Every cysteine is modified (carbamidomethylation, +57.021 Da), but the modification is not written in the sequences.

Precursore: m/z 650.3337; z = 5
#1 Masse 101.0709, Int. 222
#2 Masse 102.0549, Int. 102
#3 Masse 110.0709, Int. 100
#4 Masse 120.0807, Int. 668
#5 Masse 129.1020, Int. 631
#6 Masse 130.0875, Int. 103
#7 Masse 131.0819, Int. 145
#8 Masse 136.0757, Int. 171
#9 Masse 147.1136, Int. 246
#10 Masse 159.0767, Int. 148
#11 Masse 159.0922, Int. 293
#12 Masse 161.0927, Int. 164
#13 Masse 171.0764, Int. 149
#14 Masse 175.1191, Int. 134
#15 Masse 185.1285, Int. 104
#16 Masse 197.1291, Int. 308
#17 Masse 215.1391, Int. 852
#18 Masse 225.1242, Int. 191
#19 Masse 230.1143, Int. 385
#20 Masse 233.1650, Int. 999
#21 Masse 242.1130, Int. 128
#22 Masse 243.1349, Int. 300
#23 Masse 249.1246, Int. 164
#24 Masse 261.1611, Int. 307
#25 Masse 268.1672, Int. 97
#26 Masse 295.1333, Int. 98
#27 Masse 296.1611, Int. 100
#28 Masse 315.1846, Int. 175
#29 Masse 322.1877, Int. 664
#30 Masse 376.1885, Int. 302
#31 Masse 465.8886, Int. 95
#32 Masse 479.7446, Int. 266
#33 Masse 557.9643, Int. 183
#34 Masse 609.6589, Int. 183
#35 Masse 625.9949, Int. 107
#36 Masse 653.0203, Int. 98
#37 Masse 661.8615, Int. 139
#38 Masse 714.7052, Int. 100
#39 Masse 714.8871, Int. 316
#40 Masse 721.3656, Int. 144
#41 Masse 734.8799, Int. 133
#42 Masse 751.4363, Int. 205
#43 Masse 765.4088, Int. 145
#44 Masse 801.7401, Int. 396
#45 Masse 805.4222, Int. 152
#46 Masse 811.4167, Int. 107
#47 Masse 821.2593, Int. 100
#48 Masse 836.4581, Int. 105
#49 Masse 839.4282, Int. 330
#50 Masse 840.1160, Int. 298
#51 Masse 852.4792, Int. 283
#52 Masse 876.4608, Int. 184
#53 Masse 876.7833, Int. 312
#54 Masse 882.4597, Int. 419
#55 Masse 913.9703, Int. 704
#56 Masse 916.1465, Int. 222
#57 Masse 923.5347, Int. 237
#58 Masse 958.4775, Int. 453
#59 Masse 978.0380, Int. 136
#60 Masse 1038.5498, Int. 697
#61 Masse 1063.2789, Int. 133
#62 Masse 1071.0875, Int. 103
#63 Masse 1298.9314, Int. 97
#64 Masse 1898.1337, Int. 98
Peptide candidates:
#1 ELASTTQIDFWKPDSVTQIKPHSTVDFR at M+1	0.85
Mods: none
Molecular formula: C146H224N38O46
Calculated mass: 3245.6357 Da
Bonds covered: 9 of 27
Organism: Homo sapiens
Residues whose order the peaks leave open: E1-L2, A3-Q7, D9-W11, P13-V16, T17-K20, P21-D26
Fragment assignments: Q immonium at 101.0709, a1 at 102.0549, H immonium at 110.0709, F immonium at 120.0807, W immonium at 159.0922, y1 at 175.1191, a2 at 215.1391, b2-18 at 225.1242, b2 at 243.1349, b3-18 at 296.1611, y2 at 322.1877, internal-IDF at 376.1885, y8^2 at 479.7446, y16^3 at 609.6589, y12^2 at 714.8871, y20^3 at 801.7401, y21^3 at 839.4282, y16^2 at 913.9703, y8 at 958.4775, y17^2 at 978.0380

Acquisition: Sample: Homo sapiens. The enzyme used for digestion was trypsin. Fragmentation was carried out by HCD.